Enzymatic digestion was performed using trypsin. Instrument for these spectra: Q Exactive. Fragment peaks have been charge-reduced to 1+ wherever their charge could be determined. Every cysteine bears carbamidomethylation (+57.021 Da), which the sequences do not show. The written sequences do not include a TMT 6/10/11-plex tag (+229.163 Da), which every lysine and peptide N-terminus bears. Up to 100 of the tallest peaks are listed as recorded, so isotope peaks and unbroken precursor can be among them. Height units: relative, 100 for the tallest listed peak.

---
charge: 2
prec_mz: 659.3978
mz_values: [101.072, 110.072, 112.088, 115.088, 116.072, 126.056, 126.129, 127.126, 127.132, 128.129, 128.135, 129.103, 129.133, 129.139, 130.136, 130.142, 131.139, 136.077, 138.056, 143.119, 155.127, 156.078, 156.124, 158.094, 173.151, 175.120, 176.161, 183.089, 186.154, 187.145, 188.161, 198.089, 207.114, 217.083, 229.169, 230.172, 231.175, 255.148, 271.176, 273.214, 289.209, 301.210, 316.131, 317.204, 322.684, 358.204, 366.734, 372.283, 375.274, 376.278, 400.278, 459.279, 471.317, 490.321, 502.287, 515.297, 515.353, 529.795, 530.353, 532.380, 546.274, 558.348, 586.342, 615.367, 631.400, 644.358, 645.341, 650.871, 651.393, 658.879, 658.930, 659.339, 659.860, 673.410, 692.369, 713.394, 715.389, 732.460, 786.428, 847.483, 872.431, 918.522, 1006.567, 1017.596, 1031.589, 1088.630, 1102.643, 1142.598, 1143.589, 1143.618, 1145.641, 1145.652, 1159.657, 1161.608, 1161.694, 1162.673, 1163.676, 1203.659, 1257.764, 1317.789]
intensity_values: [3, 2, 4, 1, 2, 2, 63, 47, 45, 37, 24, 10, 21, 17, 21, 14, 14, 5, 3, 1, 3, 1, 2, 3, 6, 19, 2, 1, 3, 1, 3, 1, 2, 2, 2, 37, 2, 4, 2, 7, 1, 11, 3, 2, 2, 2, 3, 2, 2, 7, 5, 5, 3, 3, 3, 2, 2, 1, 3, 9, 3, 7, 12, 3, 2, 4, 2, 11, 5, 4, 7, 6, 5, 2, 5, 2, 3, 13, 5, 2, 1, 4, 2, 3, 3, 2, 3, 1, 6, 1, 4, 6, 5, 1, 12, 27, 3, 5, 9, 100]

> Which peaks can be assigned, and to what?
y1: 175.120
y2: 532.380
y4: 732.460
y4++: 366.734
y5: 847.483
y6: 918.522
y7: 1017.596
b1: 301.210
b2: 400.278
b3: 471.317
b4: 586.342
b6: 786.428
y1-NH3: 158.094
y2-NH3: 515.353
a1: 273.214
a2: 372.283
a4: 558.348
parent: 1317.789
R-NH3 immonium: 112.088
whole tag: 230.172
reporter: 126.129
reporter: 127.126
reporter: 127.132
reporter: 128.129
reporter: 128.135
reporter: 129.133
reporter: 129.139
reporter: 130.136
reporter: 130.142
reporter: 131.139
whole tag isotope: 231.175

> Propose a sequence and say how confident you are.
  AVADAEKR | almost certain, 99%

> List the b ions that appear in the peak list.
b1, b2, b3, b4 and b6.

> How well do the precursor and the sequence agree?
The m/z should be 659.3982 in theory, so the error is -0.6 ppm.